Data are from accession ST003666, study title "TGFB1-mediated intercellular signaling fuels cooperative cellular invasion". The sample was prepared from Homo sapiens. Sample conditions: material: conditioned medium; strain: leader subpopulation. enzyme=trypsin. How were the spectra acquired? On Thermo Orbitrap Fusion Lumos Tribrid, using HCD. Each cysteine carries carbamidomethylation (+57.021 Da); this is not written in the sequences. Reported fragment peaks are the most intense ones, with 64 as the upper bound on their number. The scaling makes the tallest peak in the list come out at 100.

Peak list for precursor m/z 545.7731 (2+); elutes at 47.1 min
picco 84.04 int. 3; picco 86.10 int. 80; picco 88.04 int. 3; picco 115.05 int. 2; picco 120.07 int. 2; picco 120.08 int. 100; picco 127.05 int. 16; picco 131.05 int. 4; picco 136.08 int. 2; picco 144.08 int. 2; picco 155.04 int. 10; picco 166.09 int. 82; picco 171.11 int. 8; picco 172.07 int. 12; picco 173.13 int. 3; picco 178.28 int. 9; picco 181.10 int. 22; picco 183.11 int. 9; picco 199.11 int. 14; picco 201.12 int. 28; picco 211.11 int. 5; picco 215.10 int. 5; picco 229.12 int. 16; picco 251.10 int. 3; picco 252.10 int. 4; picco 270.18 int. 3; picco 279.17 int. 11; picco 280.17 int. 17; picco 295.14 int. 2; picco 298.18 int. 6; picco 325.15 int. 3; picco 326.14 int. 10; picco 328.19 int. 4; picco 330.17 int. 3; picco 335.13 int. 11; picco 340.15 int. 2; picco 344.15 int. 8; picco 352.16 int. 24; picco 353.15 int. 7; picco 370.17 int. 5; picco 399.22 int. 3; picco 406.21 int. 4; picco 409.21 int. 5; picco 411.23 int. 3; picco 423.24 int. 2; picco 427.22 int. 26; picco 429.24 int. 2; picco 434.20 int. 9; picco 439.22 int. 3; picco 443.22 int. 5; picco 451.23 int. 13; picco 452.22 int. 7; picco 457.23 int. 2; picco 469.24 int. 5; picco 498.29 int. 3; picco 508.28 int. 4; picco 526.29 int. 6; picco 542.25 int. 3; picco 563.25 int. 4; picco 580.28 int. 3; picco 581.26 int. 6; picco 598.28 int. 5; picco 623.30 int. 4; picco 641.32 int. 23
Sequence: GNPTVEVDLF
Posterior probability: 99%
Theoretical neutral mass: 1089.5342 Da | Mass error: -2.4 ppm | Intensity explained: 82% | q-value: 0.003 | Measured neutral mass: 1089.532 Da | Specificity: one end was not made by the enzyme
Peak labels: 84.04 imm(E-H2O); 86.10 imm(L/I); 88.04 imm(D); 120.08 imm(F); 144.08 a(2); 155.04 b(2)-NH3; 166.09 y(1); 171.11 internal PT-CO; 172.07 b(2); 173.13 internal TV-CO; 181.10 internal PT-H2O; 183.11 internal TV-H2O; 199.11 internal PT; 201.12 internal TV; 211.11 internal VE-H2O; 215.10 internal VD; 229.12 internal VE; 252.10 b(3)-NH3; 279.17 y(2); 280.17 internal PTV-H2O; 298.18 internal PTV; 326.14 internal EVD-H2O; 328.19 internal VEV; 344.15 internal EVD; 352.16 b(4)-H2O; 370.17 b(4); 427.22 internal PTVE; 443.22 internal VEVD; 451.23 b(5)-H2O; 457.23 internal EVDL; 469.24 b(5); 526.29 internal PTVEV; 580.28 b(6)-H2O; 581.26 b(6)-NH3; 598.28 b(6); 641.32 internal PTVEVD